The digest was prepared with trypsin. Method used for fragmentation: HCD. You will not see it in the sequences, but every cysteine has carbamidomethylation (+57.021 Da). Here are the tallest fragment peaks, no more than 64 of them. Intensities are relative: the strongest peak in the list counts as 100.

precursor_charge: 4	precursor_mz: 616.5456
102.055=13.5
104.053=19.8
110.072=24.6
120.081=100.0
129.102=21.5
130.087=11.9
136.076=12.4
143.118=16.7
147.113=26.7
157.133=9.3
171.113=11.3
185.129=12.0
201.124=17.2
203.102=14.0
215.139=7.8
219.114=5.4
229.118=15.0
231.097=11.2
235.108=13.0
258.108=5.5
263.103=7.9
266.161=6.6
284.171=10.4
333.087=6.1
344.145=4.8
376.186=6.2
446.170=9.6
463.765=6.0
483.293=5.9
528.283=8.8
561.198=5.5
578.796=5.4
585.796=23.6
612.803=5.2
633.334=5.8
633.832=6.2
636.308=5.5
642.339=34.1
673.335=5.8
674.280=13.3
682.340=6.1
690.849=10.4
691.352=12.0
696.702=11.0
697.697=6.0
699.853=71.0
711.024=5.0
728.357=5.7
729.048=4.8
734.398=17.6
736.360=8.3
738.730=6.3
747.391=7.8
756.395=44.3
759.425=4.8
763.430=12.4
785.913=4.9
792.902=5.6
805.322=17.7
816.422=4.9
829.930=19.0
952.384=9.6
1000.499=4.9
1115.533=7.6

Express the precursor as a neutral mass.
With 1.00728 as the proton mass, (m/z − 1.00728) × 4 = 2462.153 Da.

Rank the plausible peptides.
LGCDLDMFLDLDETRNLSAHK (confidence 99%)

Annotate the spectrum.
m/z 102.055: imm. E
m/z 104.053: imm. M
m/z 110.072: imm. H
m/z 120.081: imm. F
m/z 129.102: y1-H2O
m/z 130.087: y1-NH3
m/z 143.118: a2
m/z 147.113: y1
m/z 171.113: b2
m/z 201.124: internal LS
m/z 203.102: internal ET-CO
m/z 229.118: internal DL
m/z 231.097: internal ET
m/z 266.161: y2-H2O
m/z 284.171: y2
m/z 333.087: internal GCD
m/z 344.145: internal DLD
m/z 376.186: internal FLD
m/z 446.170: b4
m/z 463.765: y8²⁺
m/z 528.283: y9²⁺
m/z 585.796: y10²⁺
m/z 633.334: y11-H2O²⁺
m/z 633.832: y11-H2O²⁺+i
m/z 642.339: y11²⁺
m/z 673.335: y17³⁺
m/z 674.280: b6
m/z 690.849: y12-H2O²⁺
m/z 691.352: y12-H2O²⁺+i
m/z 699.853: y12²⁺
m/z 747.391: y13-H2O²⁺
m/z 756.395: y13²⁺
m/z 805.322: b7
m/z 829.930: y14²⁺
m/z 952.384: b8
m/z 1000.499: y17-H2O²⁺

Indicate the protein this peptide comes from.
Poly(A) RNA polymerase, mitochondrial (MTPAP, Q9NVV4), residues 240 to 260.